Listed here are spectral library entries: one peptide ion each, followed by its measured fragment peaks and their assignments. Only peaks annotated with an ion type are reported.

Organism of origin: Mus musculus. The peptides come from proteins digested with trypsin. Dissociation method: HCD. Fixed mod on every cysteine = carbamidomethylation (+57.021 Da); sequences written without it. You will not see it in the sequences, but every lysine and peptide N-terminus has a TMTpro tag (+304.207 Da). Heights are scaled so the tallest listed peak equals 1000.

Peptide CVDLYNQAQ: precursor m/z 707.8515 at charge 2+
1) 136.076 [499] (Imm-Y)
2) 147.076 [299] (y(1))
3) 200.103 [31] (y(2)-H2O)
4) 201.087 [61] (y(2)-NH3)
5) 218.113 [174] (y(2))
6) 243.109 [144] (internal NQ)
7) 278.113 [98] (internal YN)
8) 314.146 [56] (internal NQA)
9) 328.161 [40] (y(3)-H2O)
10) 465.245 [157] (b(1))
11) 536.318 [33] (a(2))
12) 564.314 [112] (b(2))
13) 679.340 [804] (b(3))
14) 764.430 [64] (a(4))
15) 792.424 [1000] (b(4))
16) 927.492 [86] (a(5))
17) 955.487 [474] (b(5))
18) 1041.534 [32] (a(6))
19) 1069.531 [253] (b(6))
20) 1169.594 [28] (a(7))
21) 1197.588 [151] (b(7))
22) 1240.631 [41] (a(8))
23) 1251.601 [28] (b(8)-NH3)
24) 1268.628 [63] (b(8))
Chance of being right: 99%